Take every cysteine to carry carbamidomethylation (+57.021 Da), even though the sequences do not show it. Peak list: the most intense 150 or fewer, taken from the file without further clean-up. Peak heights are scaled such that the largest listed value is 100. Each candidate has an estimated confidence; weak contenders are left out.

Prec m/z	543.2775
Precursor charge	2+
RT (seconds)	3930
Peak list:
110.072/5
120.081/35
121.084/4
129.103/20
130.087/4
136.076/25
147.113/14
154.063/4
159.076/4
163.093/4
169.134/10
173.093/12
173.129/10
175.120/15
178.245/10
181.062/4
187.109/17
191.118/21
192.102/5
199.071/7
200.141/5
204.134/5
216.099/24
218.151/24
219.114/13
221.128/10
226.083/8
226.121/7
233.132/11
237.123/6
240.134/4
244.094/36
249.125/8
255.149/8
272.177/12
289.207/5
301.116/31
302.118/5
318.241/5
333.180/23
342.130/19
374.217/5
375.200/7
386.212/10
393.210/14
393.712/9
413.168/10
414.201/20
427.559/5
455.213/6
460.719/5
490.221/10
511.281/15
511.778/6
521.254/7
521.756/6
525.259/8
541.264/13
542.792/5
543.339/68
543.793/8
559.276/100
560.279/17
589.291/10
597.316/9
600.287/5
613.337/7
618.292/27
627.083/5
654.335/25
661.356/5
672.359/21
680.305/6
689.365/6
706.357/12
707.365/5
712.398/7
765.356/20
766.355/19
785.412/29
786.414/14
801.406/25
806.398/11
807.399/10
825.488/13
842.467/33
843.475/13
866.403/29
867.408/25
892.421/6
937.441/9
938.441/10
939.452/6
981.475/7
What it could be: {"NEGLIPEN[Deamidated]AK": 0.99}
Modifications: deamidation on N8
Chemical formula: C46H76N12O18
Mass error: +0.4 ppm
Intensity explained: 35%
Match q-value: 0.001
Source protein: Eukaryotic translation initiation factor 4C (eif-1.a, Q9TXU7)
Position in protein: 105-114
Organism: Caenorhabditis elegans
Matched peaks:
| m/z | ion |
|---|---|
| 129.103 | y1-H2O |
| 130.087 | y1-NH3 |
| 147.113 | y1 |
| 200.141 | y2-H2O |
| 216.099 | a2 |
| 218.151 | y2 |
| 226.083 | b2-H2O |
| 244.094 | b2 |
| 301.116 | b3 |
| 302.118 | b3 13C |
| 333.180 | y3 |
| 342.130 | int. PEN[Deamidated] |
| 413.168 | int. PEN[Deamidated]A |
| 414.201 | b4 |
| 455.213 | int. IPEN[Deamidated] |
| 541.264 | y5-H2O |
| 559.276 | y5 |
| 560.279 | y5 13C |
| 672.359 | y6 |
| 842.467 | y8 |
| 843.475 | y8 13C |

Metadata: This one is from Caenorhabditis elegans. Experimental condition: material: whole body; genotype: wild type; treatment: Escherichia coli OP50 (control); time: 12 h post L4 (young adult); medium: peptone-free medium plates. Cleaved with trypsin. Precursors were fragmented using HCD; instrument: Orbitrap Fusion Lumos.